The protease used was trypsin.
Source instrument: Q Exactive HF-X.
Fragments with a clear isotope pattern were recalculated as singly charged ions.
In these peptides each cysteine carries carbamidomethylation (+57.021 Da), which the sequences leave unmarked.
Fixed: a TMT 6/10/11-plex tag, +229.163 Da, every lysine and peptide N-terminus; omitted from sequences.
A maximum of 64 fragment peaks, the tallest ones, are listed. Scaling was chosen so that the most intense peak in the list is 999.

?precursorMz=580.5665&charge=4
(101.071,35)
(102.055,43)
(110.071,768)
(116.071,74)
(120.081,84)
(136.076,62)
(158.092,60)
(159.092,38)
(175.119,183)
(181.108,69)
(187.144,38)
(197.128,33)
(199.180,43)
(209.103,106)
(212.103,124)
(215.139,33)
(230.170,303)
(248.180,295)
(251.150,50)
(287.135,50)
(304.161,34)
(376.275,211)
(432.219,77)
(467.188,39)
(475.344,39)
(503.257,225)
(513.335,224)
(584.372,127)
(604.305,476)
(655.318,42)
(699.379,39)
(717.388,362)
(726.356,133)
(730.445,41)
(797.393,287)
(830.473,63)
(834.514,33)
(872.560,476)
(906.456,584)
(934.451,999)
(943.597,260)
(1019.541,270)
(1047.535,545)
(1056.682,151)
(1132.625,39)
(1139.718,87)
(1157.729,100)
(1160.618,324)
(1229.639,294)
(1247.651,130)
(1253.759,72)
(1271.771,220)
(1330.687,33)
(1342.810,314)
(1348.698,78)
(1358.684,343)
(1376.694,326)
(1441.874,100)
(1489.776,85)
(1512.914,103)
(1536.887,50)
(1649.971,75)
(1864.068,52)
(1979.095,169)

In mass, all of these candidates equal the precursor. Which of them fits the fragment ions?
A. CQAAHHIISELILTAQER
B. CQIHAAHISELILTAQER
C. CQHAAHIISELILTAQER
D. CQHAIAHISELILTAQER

CQHAAHIISELILTAQER (C). Matched fragment ions of the b and y series: 14 for A, 12 for B, 16 for C and 14 for D.

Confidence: 99%
Fragment assignments: 101.071 (imm. Q), 102.055 (imm. E), 110.071 (imm. H), 158.092 (y1-NH3), 175.119 (y1), 181.108 (int HA-CO), 187.144 (int LT-CO), 197.128 (int LT-H2O), 209.103 (int HA), 215.139 (int LT), 230.170 (cleaved tag), 251.150 (int HI), 287.135 (y2-NH3), 304.161 (y2), 432.219 (y3), 503.257 (y4), 604.305 (y5), 655.318 (b3), 699.379 (y6-H2O), 717.388 (y6), 726.356 (b4), 797.393 (b5), 830.473 (y7), 906.456 (a6), 934.451 (b6), 1019.541 (a7), 1047.535 (b7), 1132.625 (a8), 1160.618 (b8), 1229.639 (b9-H2O), 1247.651 (b9), 1348.698 (a10), 1358.684 (b10-H2O), 1376.694 (b10), 1489.776 (b11)